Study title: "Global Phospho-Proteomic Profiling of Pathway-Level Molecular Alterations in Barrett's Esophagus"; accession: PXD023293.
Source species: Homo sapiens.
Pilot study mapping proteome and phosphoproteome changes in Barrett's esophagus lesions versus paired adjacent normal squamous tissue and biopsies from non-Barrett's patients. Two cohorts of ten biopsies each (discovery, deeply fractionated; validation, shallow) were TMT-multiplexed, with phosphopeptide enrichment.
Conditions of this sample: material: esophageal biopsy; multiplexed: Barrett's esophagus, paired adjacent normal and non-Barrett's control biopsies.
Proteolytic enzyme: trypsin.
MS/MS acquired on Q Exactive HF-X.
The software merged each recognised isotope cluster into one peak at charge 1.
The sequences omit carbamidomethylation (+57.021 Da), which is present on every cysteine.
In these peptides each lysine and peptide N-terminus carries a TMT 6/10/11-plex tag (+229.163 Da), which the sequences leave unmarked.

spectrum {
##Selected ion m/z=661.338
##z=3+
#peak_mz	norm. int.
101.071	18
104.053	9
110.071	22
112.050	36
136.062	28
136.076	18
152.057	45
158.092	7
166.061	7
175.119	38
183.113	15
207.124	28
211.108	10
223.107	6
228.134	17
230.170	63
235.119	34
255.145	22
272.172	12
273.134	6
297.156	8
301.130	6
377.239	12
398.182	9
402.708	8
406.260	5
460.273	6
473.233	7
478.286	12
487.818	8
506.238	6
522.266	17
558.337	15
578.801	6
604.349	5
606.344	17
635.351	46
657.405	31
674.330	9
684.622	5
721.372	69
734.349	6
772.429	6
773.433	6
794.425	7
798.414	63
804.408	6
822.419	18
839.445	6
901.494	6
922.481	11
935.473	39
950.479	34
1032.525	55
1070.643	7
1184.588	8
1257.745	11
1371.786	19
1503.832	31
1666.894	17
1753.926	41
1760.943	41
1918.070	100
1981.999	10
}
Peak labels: immonium Q at 101.07, immonium H at 110.07, immonium Y at 136.08, y1-NH3 at 158.09, y1 at 175.12, internal PH-CO at 207.12, tag ion at 230.17, internal PH at 235.12, y2-NH3 at 255.15, y2 at 272.17, internal HY-CO at 273.13, internal HY at 301.13, b1 at 377.24, internal PHY at 398.18, b2-H2O at 460.27, b2 at 478.29, y4 at 522.27, b3 at 606.34, y5 at 635.35, b9++ at 674.33, b4 at 721.37, a5 at 794.43, y6 at 798.41, b5-H2O at 804.41, b5 at 822.42, a6 at 922.48, y7 at 935.47, b6 at 950.48, y8 at 1032.53, b8 at 1184.59, precursor at 1982.00
ID: FTQDTQPHYIYSPR
Match confidence: 0.99
PTMs: only the fixed ones | Formula: C88[13C]4H133N22[15N]O26 | Source protein: Cytoplasmic dynein 1 heavy chain 1 (DYNC1H1, Q14204) | Protein's organism: Homo sapiens | Neutral mass: 1980.992 Da